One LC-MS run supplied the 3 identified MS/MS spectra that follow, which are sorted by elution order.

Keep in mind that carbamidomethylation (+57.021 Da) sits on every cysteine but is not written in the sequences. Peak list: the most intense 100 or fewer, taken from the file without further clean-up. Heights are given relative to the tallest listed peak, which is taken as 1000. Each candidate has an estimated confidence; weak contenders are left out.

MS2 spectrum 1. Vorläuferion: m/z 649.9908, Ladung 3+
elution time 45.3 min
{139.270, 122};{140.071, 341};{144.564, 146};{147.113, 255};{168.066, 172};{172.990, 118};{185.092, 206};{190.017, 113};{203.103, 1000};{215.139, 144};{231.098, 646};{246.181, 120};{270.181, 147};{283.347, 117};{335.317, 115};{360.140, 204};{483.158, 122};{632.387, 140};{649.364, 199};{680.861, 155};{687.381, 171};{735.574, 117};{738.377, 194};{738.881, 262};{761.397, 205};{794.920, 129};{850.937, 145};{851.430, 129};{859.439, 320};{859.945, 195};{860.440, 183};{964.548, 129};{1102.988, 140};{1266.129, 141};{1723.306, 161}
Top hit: TEELDDSRLQVNSSQVK 90%
Bond coverage: 6 of 16; Order taken from the database: T1-E2, D6-Q15
Labelled peaks: 147.113: y1 +K, 246.181: y2 +V, 680.861: y12^2, 738.377: y13^2 +D, 794.920: y14^2 +L, 859.439: y15^2 +E, 231.098: b2 +TE, 360.140: b3 +E, 203.103: a2, 738.881: y13^2 iso1, 859.945: y15^2 iso1, 860.440: y15^2 iso2

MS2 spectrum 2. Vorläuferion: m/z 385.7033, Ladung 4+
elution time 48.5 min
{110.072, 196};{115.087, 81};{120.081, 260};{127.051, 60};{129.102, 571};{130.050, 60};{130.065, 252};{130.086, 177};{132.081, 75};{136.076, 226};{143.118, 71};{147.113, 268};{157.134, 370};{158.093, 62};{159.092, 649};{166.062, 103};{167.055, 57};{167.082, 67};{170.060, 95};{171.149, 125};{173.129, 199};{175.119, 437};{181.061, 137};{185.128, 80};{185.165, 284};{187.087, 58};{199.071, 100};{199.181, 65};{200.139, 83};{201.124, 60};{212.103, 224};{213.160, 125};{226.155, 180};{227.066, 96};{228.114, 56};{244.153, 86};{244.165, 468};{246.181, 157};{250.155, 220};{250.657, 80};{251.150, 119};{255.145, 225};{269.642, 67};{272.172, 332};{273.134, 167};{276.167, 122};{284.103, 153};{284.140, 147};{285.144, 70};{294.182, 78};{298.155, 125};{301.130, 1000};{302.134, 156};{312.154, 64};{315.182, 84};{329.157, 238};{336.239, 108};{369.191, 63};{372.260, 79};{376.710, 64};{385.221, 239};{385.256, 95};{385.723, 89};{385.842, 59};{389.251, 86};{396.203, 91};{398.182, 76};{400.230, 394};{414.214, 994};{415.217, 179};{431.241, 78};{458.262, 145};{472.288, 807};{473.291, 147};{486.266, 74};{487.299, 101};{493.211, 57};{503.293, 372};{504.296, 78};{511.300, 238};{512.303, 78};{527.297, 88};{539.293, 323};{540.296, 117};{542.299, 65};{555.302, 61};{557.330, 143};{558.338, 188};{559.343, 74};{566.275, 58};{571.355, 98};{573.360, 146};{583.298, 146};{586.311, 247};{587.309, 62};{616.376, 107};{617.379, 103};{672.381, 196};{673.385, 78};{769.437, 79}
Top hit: YHLIEDPNWKPK 99%
Bond coverage: 9 of 11; Order taken from the database: Y1-H2, E5-D6
Labelled peaks: 147.113: y1 +K, 244.165: y2 +P, 372.260: y3 +K, 558.338: y4 +W, 672.381: y5 +N, 769.437: y6 +P, 301.130: b2 +YH, 414.214: b3 +L, 527.297: b4 +I, 129.102: y1-18, 130.086: y1-17, 226.155: y2-18, 376.710: y6-17^2, 396.203: b3-18, 255.145: b4-18^2, 273.134: a2, 398.182: int(PNW), 110.072: immonium H, 136.076: immonium Y, 159.092: immonium W, 302.134: b2 iso1, 415.217: b3 iso1, 559.343: y4 iso1, 673.385: y5 iso1

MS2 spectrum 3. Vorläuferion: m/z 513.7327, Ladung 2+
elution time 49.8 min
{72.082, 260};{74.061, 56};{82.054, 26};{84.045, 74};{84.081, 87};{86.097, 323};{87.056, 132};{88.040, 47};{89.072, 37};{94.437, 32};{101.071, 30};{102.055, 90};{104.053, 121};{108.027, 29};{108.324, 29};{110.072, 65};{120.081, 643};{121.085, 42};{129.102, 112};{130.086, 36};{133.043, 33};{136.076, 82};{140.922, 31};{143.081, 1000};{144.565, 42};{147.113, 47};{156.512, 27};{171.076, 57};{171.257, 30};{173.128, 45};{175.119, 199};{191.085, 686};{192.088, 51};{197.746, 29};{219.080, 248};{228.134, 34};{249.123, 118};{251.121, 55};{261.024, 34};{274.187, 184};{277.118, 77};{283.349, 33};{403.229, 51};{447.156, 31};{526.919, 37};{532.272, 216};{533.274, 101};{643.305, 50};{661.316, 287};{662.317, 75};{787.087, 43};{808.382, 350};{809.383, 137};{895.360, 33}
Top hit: SMFEEEVR 99%
Bond coverage: 6 of 7; Order taken from the database: S1-M2
Labelled peaks: 175.119: y1 +R, 274.187: y2 +V, 403.229: y3 +E, 532.272: y4 +E, 661.316: y5 +E, 808.382: y6 +F, 219.080: b2 +SM, 643.305: y5-18, 191.085: a2, 249.123: int(FE-28), 277.118: int(FE), 72.082: immonium V, 84.045: immonium E-18, 102.055: immonium E, 104.053: immonium M, 120.081: immonium F, 121.085: immonium F iso1, 192.088: a2 iso1, 533.274: y4 iso1, 662.317: y5 iso1, 809.383: y6 iso1

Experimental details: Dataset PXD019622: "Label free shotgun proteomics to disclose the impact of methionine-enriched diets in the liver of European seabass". The sample derives from Dicentrarchus labrax. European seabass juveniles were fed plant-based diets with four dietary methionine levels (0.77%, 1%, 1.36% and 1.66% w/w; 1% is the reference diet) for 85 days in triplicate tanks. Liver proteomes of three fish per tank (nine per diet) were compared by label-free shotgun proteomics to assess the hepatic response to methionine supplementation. The enzyme used for digestion was trypsin. Which instrument? Q Exactive.